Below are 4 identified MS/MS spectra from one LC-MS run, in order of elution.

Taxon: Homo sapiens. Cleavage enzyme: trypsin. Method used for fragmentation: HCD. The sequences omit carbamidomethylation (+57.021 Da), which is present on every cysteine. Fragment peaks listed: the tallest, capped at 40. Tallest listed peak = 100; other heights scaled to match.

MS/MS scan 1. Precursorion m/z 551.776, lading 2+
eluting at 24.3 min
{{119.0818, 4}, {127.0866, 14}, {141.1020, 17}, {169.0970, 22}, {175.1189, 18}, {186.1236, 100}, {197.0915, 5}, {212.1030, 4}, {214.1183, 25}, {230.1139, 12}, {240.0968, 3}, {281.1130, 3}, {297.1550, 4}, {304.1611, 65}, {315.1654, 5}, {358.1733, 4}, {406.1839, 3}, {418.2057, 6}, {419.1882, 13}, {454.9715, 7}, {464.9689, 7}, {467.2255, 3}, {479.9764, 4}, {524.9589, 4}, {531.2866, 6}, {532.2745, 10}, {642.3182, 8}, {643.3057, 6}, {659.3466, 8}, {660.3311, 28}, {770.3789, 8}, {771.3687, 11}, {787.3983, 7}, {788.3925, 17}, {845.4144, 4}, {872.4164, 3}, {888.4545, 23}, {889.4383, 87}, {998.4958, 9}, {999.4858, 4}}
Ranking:
#1 NVTQQIN[Deamidated]ER - 0.98
Molecular formula: C44H75N15O18; Share of listed intensity explained: 73%; Residues the ladder does not order: N1-V2
Ions assigned: 175.1189 = y1 +R, 304.1611 = y2 +E, 419.1882 = y3 +N[Deamidated], 532.2745 = y4 +I, 660.3311 = y5 +Q, 788.3925 = y6 +Q, 889.4383 = y7 +T, 214.1183 = b2 +NV, 315.1654 = b3 +T, 642.3182 = y5-H2O, 643.3057 = y5-NH3, 770.3789 = y6-H2O, 771.3687 = y6-NH3, 872.4164 = y7-NH3, 197.0915 = b2-NH3, 297.1550 = b3-H2O, 186.1236 = a2, 212.1030 = int. TQ-H2O, 230.1139 = int. TQ, 358.1733 = int. TQQ

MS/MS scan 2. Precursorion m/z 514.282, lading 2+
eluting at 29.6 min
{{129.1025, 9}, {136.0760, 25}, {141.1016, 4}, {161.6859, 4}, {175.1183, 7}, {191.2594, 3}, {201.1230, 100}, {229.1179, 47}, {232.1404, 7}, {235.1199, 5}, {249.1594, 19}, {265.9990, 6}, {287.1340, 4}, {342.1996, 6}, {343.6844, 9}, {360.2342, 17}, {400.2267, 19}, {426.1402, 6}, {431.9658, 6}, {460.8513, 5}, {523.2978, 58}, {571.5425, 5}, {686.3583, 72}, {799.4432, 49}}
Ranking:
#1 DILYYKGR - 0.99
Molecular formula: C48H74N12O13; Share of listed intensity explained: 85%; Residues the ladder does not order: D1-I2
Ions assigned: 175.1183 = y1 +R, 232.1404 = y2 +G, 360.2342 = y3 +K, 523.2978 = y4 +Y, 686.3583 = y5 +Y, 343.6844 = y5++, 799.4432 = y6 +L, 400.2267 = y6++, 229.1179 = b2 +DI, 342.1996 = b3 +L, 201.1230 = a2, 136.0760 = immonium Y

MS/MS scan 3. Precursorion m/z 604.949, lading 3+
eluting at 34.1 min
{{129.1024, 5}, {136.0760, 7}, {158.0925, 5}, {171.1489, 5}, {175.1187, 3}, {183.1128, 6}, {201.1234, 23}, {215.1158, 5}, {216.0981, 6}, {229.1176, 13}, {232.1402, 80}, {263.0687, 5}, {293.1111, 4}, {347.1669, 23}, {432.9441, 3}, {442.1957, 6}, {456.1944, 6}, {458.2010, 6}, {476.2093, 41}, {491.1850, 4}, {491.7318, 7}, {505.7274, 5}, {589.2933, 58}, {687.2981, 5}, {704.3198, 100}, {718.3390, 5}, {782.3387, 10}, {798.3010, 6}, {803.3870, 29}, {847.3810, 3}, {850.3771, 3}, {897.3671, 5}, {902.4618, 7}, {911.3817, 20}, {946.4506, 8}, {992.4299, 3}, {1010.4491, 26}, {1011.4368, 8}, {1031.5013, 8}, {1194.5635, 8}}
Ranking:
#1 IDM[Oxidation]DKYEVVDIEDGR - 0.99
Molecular formula: C76H121N19O30S; Share of listed intensity explained: 90%; Residues the ladder does not order: M3-D4
Ions assigned: 175.1187 = y1 +R, 232.1402 = y2 +G, 347.1669 = y3 +D, 476.2093 = y4 +E, 589.2933 = y5 +I, 704.3198 = y6 +D, 803.3870 = y7 +V, 902.4618 = y8 +V, 1031.5013 = y9 +E, 1194.5635 = y10 +Y, 850.3771 = y14++, 229.1176 = b2 +ID, 491.1850 = b4 +M[Oxidation]D, 782.3387 = b6 +KY, 911.3817 = b7 +E, 456.1944 = b7++, 1010.4491 = b8 +V, 505.7274 = b8++, 158.0925 = y1-NH3, 215.1158 = y2-NH3, 458.2010 = y4-H2O, 687.2981 = y6-NH3, 718.3390 = b6-CH4SO, 847.3810 = b7-CH4SO, 946.4506 = b8-CH4SO, 992.4299 = b8-H2O, 201.1234 = a2, 263.0687 = int. DM[Oxidation], 293.1111 = int. YE, 136.0760 = immonium Y

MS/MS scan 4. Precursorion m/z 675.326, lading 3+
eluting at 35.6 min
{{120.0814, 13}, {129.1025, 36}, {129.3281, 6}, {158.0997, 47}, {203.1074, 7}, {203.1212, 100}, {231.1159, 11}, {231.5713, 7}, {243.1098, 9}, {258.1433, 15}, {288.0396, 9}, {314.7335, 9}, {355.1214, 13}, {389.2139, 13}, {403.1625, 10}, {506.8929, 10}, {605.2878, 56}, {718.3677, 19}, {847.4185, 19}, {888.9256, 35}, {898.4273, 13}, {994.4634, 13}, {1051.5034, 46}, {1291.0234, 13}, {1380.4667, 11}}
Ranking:
#1 MVQEDEKIGFEISENQK - 0.90
Molecular formula: C86H138N22O32S; Share of listed intensity explained: 62%; Residues the ladder does not order: M1-V2, Q3-I8, G9-F10, S13-E14, N15-K17
Ions assigned: 389.2139 = y3 +NQK, 605.2878 = y5 +SE, 718.3677 = y6 +I, 847.4185 = y7 +E, 1051.5034 = y9 +GF, 231.1159 = b2 +MV, 129.1025 = y1-H2O, 258.1433 = y2-NH3, 203.1212 = a2, 243.1098 = int. NQ, 120.0814 = immonium F